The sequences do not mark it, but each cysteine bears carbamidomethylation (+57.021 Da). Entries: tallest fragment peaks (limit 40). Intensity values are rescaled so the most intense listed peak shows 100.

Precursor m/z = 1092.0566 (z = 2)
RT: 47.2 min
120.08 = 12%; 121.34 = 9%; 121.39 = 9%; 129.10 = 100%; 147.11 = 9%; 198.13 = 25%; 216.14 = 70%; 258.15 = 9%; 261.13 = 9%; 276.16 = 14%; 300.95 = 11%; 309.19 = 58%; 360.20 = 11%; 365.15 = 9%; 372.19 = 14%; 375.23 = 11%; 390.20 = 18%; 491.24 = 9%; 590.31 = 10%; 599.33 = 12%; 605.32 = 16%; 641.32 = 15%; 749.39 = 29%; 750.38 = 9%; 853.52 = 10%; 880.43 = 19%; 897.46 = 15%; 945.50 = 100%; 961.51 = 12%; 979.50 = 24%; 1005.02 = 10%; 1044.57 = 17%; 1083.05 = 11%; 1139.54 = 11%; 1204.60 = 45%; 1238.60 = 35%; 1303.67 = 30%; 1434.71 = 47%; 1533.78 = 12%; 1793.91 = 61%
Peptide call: SSSKPYVMVCVPSGVTEVEK - high
PTMs: only the fixed ones; Formula: C94H155N23O32S2; Calculated monoisotopic mass: 2182.0650 Da; Precursor mass error: +15.4 ppm; Bond coverage: 13 of 19; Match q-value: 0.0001; Taxon: Carnobacterium maltaromaticum; Observed mass: 2182.099 Da
Labelled peaks:
147.11,y_1
276.16,y_2
375.23,y_3
605.32,y_5
945.50,y_9
1044.57,y_10
1204.60,y_11
1303.67,y_12
1434.71,y_13
1533.78,y_14
1793.91,y_16
897.46,y_16^2+
961.51,y_17^2+
1005.02,y_18^2+
390.20,b_4
749.39,b_7
880.43,b_8
979.50,b_9
1139.54,b_10
1238.60,b_11
129.10,y_1-H2O
258.15,y_2-H2O
372.19,b_4-H2O
1083.05,p-H2O^2+
198.13,internal SK-H2O
216.14,internal SK
261.13,internal PY
360.20,internal PYV
491.24,internal PYVM
590.31,internal PYVMV

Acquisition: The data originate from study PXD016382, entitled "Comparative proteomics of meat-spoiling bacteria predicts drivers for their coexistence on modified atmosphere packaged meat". Experimental condition: material: bacterial cells; medium: meat simulation medium; time: exponential growth phase. Enzyme: trypsin. The mass spectrometer used was Q Exactive HF-X, with HCD as the fragmentation method.